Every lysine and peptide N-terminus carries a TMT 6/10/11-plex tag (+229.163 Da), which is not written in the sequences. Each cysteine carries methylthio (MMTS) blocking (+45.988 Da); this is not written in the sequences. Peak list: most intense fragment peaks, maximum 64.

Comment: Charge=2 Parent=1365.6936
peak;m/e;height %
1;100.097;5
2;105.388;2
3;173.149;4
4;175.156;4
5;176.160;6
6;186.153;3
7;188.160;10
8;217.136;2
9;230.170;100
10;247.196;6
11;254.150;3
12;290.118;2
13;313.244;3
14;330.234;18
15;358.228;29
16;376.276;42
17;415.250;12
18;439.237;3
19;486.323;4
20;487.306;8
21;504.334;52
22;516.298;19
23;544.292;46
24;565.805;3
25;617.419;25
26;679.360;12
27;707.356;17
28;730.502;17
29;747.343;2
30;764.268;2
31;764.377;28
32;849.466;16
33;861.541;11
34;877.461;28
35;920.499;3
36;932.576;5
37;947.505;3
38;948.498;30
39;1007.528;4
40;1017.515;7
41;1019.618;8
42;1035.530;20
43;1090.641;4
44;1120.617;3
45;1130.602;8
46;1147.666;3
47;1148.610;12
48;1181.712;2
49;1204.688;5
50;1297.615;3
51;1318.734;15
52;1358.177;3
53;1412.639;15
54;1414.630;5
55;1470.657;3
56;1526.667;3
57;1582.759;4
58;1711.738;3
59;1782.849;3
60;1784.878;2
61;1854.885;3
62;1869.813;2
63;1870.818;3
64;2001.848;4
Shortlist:
1. QGEYGLASICN(deam)GGGGASAMLIQK, probability 99%
Modifications: deamidation on N11
Monoisotopic mass: 2729.3592 Da
Error: +4.9 ppm
Explained intensity: 88%
Cleavages seen: 21 of 22
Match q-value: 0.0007
Protein match: Acetyl-CoA acetyltransferase, mitochondrial (ACAT1, G1SIJ2)
Residues: 404-426
Taxon: Oryctolagus cuniculus
Peaks accounted for:
m/z 230.17: tag ion
m/z 290.12: internal SAM
m/z 330.23: a1
m/z 358.23: b1
m/z 376.28: y1
m/z 415.25: b2
m/z 486.32: y2-H2O
m/z 487.31: y2-NH3
m/z 504.33: y2
m/z 516.30: a3
m/z 544.29: b3
m/z 617.42: y3
m/z 679.36: a4
m/z 707.36: b4
m/z 730.50: y4
m/z 747.34: b5-NH3
m/z 764.38: b5
m/z 849.47: a6
m/z 861.54: y5
m/z 877.46: b6
m/z 920.50: a7
m/z 932.58: y6
m/z 948.50: b7
m/z 1007.53: a8
m/z 1017.52: b8-H2O
m/z 1019.62: y7
m/z 1035.53: b8
m/z 1090.64: y8
m/z 1120.62: a9
m/z 1130.60: b9-H2O
m/z 1147.67: y9
m/z 1148.61: b9
m/z 1204.69: y10
m/z 1297.62: b10
m/z 1318.73: y12
m/z 1412.64: b11
m/z 1526.67: b13
m/z 1582.76: y14
m/z 1869.81: b18
m/z 1870.82: b18 M+1

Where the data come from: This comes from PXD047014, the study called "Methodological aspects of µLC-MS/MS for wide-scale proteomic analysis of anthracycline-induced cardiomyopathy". Organism: Oryctolagus cuniculus. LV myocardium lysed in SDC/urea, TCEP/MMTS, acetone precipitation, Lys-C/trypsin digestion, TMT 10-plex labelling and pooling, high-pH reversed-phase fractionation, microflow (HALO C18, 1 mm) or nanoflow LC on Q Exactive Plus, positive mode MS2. Conditions of this sample: strain: New Zealand White; material: left ventricular myocardium; tmt channels: daunorubicin-treated and saline control, 3 animals each. Proteolysis: trypsin. MS2 fragmentation method: HCD.